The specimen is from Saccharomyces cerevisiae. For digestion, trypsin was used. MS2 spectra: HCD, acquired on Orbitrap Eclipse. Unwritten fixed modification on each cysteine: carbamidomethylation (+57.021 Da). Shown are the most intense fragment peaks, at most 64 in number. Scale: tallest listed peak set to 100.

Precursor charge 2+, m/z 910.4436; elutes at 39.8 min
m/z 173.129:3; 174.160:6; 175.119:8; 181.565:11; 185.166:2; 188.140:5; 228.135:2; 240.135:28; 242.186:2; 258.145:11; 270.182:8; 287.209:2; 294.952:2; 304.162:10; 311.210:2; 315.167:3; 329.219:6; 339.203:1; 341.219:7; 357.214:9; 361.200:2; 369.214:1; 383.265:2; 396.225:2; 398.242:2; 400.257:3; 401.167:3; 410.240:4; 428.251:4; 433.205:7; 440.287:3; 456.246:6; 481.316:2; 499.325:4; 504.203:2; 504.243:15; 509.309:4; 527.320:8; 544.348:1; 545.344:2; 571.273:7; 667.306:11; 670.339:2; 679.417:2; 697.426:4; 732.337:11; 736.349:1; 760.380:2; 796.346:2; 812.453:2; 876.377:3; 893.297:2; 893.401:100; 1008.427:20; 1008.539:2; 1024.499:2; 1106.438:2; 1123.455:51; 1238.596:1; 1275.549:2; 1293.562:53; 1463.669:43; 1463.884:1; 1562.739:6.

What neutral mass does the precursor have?
1818.873 Da, the result of (m/z minus 1.00728) times 2.

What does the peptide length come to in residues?
15 amino acid residues.

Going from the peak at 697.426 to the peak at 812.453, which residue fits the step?
Subtraction gives 115.027, which matches the residue mass of aspartate (D) (115.027).

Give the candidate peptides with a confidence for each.
GSLVK[+42.0106]K[+42.0106]DDPEYAEER
Confidence: high

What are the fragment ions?
mz,ion
175.119,y(1)
240.135,b(3)-H2O
242.186,int(VK[+42.0106]-CO)
258.145,b(3)
270.182,int(VK[+42.0106])
304.162,y(2)
329.219,a(4)
339.203,b(4)-H2O
341.219,int(K[+42.0106]K[+42.0106])
357.214,b(4)
383.265,int(LVK[+42.0106])
401.167,int(K[+42.0106]DD)
433.205,y(3)
440.287,int(VK[+42.0106]K[+42.0106])
456.246,int(K[+42.0106]K[+42.0106]D)
499.325,a(5)
504.243,y(4)
509.309,b(5)-H2O
527.320,b(5)
571.273,int(K[+42.0106]K[+42.0106]DD)
667.306,y(5)
679.417,b(6)-H2O
697.426,b(6)
732.337,y(11)^2
796.346,y(6)
812.453,b(7)
876.377,y(7)-NH3
893.401,y(7)
1008.427,y(8)
1106.438,y(9)-NH3
1123.455,y(9)
1275.549,y(10)-H2O
1293.562,y(10)
1463.669,y(11)
1562.739,y(12)

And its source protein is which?
Transcription initiation factor IIF subunit alpha (TFG1, P41895), residues 56 to 70.

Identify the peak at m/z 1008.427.
mz=1008.427; ion=y(8); description=the last 8 residues (DPEYAEER), charge 1+

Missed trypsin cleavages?
Zero.